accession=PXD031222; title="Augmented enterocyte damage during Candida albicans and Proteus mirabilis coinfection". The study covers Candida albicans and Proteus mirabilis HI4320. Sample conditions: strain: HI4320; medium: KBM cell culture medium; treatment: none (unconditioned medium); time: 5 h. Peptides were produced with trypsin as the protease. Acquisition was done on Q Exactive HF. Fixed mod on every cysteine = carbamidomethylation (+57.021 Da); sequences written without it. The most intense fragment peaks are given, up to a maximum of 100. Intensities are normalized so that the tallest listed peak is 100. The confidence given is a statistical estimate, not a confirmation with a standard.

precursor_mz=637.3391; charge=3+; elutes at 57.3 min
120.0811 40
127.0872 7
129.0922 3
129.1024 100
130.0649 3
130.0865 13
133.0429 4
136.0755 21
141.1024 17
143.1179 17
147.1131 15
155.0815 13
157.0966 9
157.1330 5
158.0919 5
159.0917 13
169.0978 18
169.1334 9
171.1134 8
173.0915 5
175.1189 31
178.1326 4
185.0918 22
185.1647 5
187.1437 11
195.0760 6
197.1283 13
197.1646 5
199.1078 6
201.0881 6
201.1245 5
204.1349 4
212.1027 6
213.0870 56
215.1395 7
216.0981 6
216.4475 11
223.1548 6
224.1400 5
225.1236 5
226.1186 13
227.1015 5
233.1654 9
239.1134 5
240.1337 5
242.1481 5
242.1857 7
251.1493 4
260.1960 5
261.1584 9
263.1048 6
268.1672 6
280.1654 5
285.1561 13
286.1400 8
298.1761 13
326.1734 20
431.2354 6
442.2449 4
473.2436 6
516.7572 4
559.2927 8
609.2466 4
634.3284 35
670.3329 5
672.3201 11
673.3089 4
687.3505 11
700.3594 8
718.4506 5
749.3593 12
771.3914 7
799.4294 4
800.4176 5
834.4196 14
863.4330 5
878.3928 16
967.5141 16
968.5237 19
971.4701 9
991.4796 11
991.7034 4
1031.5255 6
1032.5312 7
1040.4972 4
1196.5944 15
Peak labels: 175.1189 y1; 431.2354 y3; 559.2927 y4; 687.3505 y5; 834.4196 y6; 971.4701 y7; 1196.5944 y9; 213.0870 b2; 326.1734 b3; 473.2436 b4; 158.0919 y1-NH3; 670.3329 y5-NH3; 195.0760 b2-H2O; 185.0918 a2; 298.1761 a3; 120.0811 imm F
Possible identities: {"(+26)-EGLFIKPQHFQQQQR": "90%"}
Modifications: an acetaldehyde adduct on the N-terminus
Theoretical neutral mass: 1908.9959 Da
Share of listed intensity explained: 28%
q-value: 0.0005
From protein: Type VI secretion system baseplate subunit TssK (PMI0742, B4ET54)
Protein positions: 11-25
Species: Proteus mirabilis
Measured neutral mass: 1908.995 Da